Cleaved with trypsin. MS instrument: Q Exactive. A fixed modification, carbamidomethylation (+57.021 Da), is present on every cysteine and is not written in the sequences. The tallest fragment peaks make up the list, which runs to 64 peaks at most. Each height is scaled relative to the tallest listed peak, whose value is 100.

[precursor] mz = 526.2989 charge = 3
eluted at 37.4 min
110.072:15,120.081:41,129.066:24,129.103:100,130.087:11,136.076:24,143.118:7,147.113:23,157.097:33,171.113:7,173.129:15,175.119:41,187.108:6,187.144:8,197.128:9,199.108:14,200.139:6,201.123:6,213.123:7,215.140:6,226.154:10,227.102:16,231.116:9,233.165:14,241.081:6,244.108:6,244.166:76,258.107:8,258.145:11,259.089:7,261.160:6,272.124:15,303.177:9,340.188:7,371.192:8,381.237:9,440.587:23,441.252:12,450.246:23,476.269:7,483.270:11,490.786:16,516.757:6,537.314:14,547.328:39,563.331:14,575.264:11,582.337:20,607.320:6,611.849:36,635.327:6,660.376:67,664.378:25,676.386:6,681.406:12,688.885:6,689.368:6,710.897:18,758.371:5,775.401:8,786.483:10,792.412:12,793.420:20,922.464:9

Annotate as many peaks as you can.
y1+ +R 175.12; y5+ 537.31; y8++ +STR 441.25; y9++ +V 490.79; y10++ +L 547.33; y11++ +E 611.85; y12++ +P 660.38; y12+++ 440.59; y13++ +T 710.90; b2+ +GV 157.10; b3+ +T 258.15; y6-NH3+ 676.39; a2+ 129.10; internal-PEL 340.19

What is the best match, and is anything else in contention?
GVTPELVSTRPPPAR
Est. probability: 0.99